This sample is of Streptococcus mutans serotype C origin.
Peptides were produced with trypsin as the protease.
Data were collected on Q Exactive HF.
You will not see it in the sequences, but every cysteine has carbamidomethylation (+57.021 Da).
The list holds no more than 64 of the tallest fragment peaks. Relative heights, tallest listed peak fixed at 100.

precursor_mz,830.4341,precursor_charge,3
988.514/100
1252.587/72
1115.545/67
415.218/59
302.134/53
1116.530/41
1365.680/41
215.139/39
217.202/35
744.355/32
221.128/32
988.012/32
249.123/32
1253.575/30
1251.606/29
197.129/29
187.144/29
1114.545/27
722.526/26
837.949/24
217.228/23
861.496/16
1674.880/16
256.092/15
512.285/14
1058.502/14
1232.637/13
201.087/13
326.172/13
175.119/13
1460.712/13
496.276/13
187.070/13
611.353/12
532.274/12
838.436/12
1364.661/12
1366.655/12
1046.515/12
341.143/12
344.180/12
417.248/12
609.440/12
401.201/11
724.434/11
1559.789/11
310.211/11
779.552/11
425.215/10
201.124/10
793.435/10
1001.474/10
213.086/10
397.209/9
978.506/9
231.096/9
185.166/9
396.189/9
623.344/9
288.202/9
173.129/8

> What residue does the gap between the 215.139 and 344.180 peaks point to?
Difference 129.041, in line with glutamate (E) (residue mass 129.043).

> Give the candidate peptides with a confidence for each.
LTEAVPGFPIVLHGGSGIPDDQ(deam)IR - almost certain

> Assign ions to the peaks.
y19^2: 988.514
y12: 1252.587
y11: 1115.545
b4: 415.218
int. TEA: 302.134
y13: 1365.680
b2: 215.139
y6: 744.355
b2-18: 197.129
a2: 187.144
y16^2: 837.949
y16: 1674.880
int. PGFPI: 512.285
y10: 1058.502
int. EA: 201.087
b3-18: 326.172
y1: 175.119
b5-18: 496.276
int. PGFPIV: 611.353
y4: 532.274
b3: 344.180
y3: 417.248
int. TEAV: 401.201
y15-18: 1559.789
int. PIV: 310.211
y9: 1001.474
int. PD: 213.086
b4-18: 397.209
int. TE: 231.096
y2: 288.202

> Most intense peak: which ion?
Ion y19^2 is the peak at m/z 988.514: the last 19 residues (PGFPIVLHGGSGIPDDQIR), charge 2+.